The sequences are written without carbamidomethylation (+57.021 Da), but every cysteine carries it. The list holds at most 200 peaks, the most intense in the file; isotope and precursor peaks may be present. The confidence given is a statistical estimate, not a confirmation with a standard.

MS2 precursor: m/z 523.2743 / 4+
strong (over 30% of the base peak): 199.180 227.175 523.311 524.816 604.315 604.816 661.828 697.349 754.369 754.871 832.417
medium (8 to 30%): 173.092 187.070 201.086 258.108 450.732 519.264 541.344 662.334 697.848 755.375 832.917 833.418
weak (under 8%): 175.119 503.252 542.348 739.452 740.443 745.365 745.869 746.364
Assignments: [(175.119, "y1 +R"), (450.732, "y8++"), (519.264, "y9++ +H"), (604.315, "y11++ +GI"), (661.828, "y12++ +D"), (697.349, "y13++ +A"), (754.369, "y14++ +N"), (503.252, "y14+++"), (832.417, "y16++ +GV"), (227.175, "b2 +LL"), (745.365, "y14-H2O++"), (199.180, "a2"), (173.092, "internal-AT"), (187.070, "internal-EG"), (201.086, "internal-AE"), (258.108, "internal-AEG"), (604.816, "y11++ iso1"), (662.334, "y12++ iso1"), (697.848, "y13++ iso1"), (745.869, "y14-H2O++ iso1"), (746.364, "y14-H2O++ iso2"), (754.871, "y14++ iso1"), (755.375, "y14++ iso2"), (832.917, "y16++ iso1"), (833.418, "y16++ iso2")]
Candidates:
- LLAEGVNADGIHGDRPQATR: 90%
Modifications: none
Elemental formula: C87H144N30O30
Calculated monoisotopic mass: 2089.0665 Da
Explained intensity: 88%
Cleavages seen: 9 of 19
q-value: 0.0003
Organism: Pseudomonas putida
Neutral mass: 2089.068 Da
Order not fixed by the main ion series: A3-E4, G5-V6, G10-I11, G13-T19

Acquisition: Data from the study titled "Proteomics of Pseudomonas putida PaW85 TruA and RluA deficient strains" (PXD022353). Organism(s): Pseudomonas putida KT2440. Conditions of this sample: strain: PaW85 (KT2440 isogenic); material: whole cells; genotype: wild type; medium: M9 glucose + casamino acids; time: mid-log phase. Enzyme used for proteolysis: trypsin. The experiment used LTQ Orbitrap XL as its mass spectrometer.